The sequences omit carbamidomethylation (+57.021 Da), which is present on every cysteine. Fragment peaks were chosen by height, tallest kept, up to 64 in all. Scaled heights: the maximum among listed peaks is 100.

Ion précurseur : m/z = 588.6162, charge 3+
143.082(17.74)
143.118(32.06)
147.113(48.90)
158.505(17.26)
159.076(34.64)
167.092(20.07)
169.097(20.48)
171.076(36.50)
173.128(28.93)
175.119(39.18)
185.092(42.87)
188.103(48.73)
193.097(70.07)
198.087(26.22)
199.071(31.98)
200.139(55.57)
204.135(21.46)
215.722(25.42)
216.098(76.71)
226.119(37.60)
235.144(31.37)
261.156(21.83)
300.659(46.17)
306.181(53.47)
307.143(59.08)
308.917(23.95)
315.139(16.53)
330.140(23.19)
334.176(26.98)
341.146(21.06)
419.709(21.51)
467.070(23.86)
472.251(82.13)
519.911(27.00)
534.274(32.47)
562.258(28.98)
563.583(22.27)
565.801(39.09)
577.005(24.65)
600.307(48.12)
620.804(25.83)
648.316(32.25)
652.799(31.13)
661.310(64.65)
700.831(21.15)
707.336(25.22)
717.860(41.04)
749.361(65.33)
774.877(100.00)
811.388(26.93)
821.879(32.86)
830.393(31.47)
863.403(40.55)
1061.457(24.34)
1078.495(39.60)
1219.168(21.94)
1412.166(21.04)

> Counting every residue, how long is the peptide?
15 residues in total.

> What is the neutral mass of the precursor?
Neutral mass = 3 × (m/z − 1.00728) = 1762.827 Da.

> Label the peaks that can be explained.
147.113 y1 +K; 307.143 y2 +C; 534.274 y4 +NI; 648.316 y5 +N; 749.361 y6 +T; 863.403 y7 +N; 1078.495 y9 +NT; 661.310 y11++ +DK; 717.860 y12++ +L; 774.877 y13++ +N; 216.098 b2 +NT; 330.140 b3 +N; 1061.457 y9-NH3; 652.799 y11-NH3++; 198.087 b2-H2O; 199.071 b2-NH3; 188.103 a2

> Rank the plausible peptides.
NTNLDKNTNTNNICK (confidence 0.99)

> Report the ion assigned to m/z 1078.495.
The ion y9 accounts for m/z 1078.495: the last 9 residues (NTNTNNICK), charge 1+.